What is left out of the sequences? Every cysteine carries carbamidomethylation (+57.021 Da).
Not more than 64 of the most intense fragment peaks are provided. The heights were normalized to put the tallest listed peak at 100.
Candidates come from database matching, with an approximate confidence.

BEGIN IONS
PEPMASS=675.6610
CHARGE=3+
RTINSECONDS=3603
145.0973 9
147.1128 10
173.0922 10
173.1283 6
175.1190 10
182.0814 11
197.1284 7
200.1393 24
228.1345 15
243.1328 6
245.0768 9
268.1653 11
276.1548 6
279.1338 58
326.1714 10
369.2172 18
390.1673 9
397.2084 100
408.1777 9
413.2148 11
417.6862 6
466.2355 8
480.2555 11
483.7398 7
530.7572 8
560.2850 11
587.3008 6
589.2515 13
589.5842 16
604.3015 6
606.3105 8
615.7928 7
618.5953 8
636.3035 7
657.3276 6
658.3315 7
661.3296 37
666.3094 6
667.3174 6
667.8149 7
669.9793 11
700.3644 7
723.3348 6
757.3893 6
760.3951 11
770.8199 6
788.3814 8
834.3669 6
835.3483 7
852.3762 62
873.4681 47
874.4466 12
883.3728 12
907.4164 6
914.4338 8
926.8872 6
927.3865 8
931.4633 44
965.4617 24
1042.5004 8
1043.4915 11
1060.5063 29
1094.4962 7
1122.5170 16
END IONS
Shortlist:
* KVSM(+15.99)SSSEIEGNVTFHEK: 0.99
Modified residues: oxidation on M4
Molecular formula: C85H137N23O32S
Calculated mass: 2023.9521 Da
Precursor error: +4.5 ppm
Explained intensity: 39%
Protein's organism: Homo sapiens
Observed mass: 2023.961 Da
Fragment assignments: 852.3762: b8, 931.4633: y8, 661.3296: y5, 1060.5063: y9, 965.4617: b9, 874.4466: y7, 413.2148: y3, 760.3951: y6, 669.9793: prec-NH3+++, 560.2850: y4, 147.1128: y1, 466.2355: y8++, 530.7572: y9++, 914.4338: y8-NH3, 1042.5004: y9-H2O, 788.3814: b8-CH4SO, 835.3483: b8-NH3, 636.3035: b6, 1094.4962: b10, 276.1548: y2, 417.6862: b8-H2O++, 723.3348: b7, 834.3669: b8-H2O, 587.3008: y10++

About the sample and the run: The sample was taken from Homo sapiens. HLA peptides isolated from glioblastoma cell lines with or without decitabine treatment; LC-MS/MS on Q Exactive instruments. Sample conditions: material: glioblastoma cell line cells. Note that fragmentation was by HCD.